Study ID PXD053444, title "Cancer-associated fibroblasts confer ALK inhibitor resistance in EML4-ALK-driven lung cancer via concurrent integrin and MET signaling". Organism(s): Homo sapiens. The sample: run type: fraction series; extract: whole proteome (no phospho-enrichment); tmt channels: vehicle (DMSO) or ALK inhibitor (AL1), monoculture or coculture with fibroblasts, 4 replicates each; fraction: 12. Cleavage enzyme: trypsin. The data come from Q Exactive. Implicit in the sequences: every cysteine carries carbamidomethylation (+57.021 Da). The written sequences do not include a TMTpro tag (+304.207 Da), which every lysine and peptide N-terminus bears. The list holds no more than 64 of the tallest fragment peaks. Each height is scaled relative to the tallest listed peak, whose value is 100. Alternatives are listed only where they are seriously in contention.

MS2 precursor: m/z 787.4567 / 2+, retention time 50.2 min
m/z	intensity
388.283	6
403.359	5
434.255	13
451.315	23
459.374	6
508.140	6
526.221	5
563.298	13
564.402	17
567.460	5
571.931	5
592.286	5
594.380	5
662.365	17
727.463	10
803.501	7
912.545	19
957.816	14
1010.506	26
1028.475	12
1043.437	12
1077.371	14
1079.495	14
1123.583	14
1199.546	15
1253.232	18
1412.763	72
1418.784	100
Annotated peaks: 451.315 y1 | 564.402 y2 | 727.463 y3 | 912.545 y5 | 434.255 b1 | 563.298 b2 | 662.365 b3 | 1010.506 b6 | 1123.583 b7
Potential peptides:
#1 EEVGQYLK - 99%
Mass error: -1.3 ppm; Explained intensity: 32%; Protein: Putative peptidyl-tRNA hydrolase PTRHD1 (PTRHD1, Q6GMV3); Position in protein: 127-134